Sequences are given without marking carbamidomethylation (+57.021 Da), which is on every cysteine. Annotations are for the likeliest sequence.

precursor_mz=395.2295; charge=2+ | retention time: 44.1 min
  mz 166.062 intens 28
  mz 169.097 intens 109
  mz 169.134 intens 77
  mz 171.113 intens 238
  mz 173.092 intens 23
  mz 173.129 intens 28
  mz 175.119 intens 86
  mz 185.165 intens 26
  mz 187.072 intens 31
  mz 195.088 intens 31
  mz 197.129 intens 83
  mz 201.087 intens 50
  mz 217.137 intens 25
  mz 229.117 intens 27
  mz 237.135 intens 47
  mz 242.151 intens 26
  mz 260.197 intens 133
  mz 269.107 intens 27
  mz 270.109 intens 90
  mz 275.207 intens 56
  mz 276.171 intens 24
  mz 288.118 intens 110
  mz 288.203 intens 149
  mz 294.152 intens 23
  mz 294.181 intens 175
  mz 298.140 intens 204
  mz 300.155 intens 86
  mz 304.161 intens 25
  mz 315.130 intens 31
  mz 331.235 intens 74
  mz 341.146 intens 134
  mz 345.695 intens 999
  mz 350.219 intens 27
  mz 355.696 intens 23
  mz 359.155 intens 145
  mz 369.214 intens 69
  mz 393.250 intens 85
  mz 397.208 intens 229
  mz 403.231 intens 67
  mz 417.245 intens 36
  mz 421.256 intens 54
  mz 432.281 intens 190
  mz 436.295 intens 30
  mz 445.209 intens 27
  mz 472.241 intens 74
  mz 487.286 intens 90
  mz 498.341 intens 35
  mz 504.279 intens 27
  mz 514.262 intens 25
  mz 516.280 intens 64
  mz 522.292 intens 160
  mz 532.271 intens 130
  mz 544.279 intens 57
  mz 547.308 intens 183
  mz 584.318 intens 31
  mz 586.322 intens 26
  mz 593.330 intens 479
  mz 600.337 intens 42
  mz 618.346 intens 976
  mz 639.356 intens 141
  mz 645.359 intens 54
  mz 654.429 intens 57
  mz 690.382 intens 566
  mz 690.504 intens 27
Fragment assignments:
a2: 169.134
b2: 197.129
y2-H2O: 276.171
y2: 294.181
int PAE: 298.140
int AEV: 300.155
y6^2: 345.695
a4: 369.214
y3: 393.250
b4: 397.208
y4-H2O: 504.279
y4: 522.292
int PAEVF: 544.279
y5: 593.330
y6: 690.382
Best match: VPAEVFK
Estimated probability: 0.99
Not ruled out: none found
Elemental formula: C38H60N8O10
Precursor error: +1.5 ppm
Backbone bonds with an ion: 5 of 6
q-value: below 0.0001
Source protein: Cobalamin synthesis related protein CobW (cobW, O66539)
Residues: 195-201
Protein's organism: Aquifex aeolicus
Likely interfering peptide: GLADTALK (2+), giving b2 171.113, b3 242.151, y2 260.197, y3 331.235, y4 432.281, y5 547.308, y6 618.346

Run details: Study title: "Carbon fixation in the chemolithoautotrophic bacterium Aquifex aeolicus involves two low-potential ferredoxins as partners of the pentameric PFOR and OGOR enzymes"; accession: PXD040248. Taxon: Aquifex aeolicus. Conditions of this sample: strain: VF5; material: cells; medium: SME mineral medium with thiosulfate under H2/CO2; time: late exponential phase; extract: total protein extract (5% SDS), S-Trap digestion. The proteins underwent trypsin digestion. The instrument was Q Exactive, and the fragmentation method was HCD.